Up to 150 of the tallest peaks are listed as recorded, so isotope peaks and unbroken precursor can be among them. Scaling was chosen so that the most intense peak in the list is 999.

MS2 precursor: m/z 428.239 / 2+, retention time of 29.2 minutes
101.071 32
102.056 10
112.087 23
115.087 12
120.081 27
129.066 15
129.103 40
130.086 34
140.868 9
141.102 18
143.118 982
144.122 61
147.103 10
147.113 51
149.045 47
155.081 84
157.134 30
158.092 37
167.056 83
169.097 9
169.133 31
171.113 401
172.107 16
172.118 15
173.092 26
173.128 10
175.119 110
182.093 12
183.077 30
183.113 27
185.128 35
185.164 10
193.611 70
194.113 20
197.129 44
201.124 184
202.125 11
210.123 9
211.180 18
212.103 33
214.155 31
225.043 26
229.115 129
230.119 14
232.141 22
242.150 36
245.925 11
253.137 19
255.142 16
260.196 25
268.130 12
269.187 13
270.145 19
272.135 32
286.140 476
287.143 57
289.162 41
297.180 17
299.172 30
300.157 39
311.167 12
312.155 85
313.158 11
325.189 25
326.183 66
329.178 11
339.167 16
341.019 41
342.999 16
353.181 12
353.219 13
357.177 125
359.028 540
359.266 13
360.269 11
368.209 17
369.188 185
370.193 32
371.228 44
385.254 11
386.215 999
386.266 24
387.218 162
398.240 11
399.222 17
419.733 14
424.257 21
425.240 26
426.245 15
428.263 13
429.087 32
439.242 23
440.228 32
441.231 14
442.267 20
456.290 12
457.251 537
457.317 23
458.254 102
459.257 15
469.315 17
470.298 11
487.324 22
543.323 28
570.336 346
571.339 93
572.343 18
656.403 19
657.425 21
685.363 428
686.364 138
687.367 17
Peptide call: GLDLAPGGR - 99%
Elemental formula: C36H62N12O12 | Share of listed intensity explained: 69% | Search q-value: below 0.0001 | Precursor neutral mass: 854.463 Da
Ions assigned: 112.087 (R-NH3 immonium) | 141.102 (internal-AP-CO) | 143.118 (a2) | 144.122 (a2 M+1) | 155.081 (internal-PG) | 157.134 (internal-LA-CO) | 158.092 (y1-NH3) | 169.097 (internal-AP) | 171.113 (b2) | 172.118 (b2 M+1) | 175.119 (y1) | 185.128 (internal-LA) | 193.611 (y4²⁺) | 194.113 (y4²⁺ M+1) | 212.103 (internal-PGG) | 232.141 (y2) | 268.130 (b3-H2O) | 272.135 (y3-NH3) | 286.140 (b3) | 287.143 (b3 M+1) | 289.162 (y3) | 300.157 (internal-DLA) | 369.188 (y4-NH3) | 370.193 (y4-NH3 M+1) | 371.228 (a4) | 386.215 (y4) | 387.218 (y4 M+1) | 399.222 (b4) | 440.228 (y5-NH3) | 441.231 (y5-NH3 M+1) | 457.251 (y5) | 458.254 (y5 M+1) | 459.257 (y5 M+2) | 570.336 (y6) | 571.339 (y6 M+1) | 572.343 (y6 M+2) | 685.363 (y7) | 686.364 (y7 M+1) | 687.367 (y7 M+2)

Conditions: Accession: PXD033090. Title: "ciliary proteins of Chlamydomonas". Source organism: Chlamydomonas reinhardtii. Sample conditions: strain: 21gr (CC-1690, mt+); genotype: wild type; material: cilia. Proteolysis was carried out with trypsin. The measurements used Q Exactive HF as the mass spectrometer and HCD for fragmentation.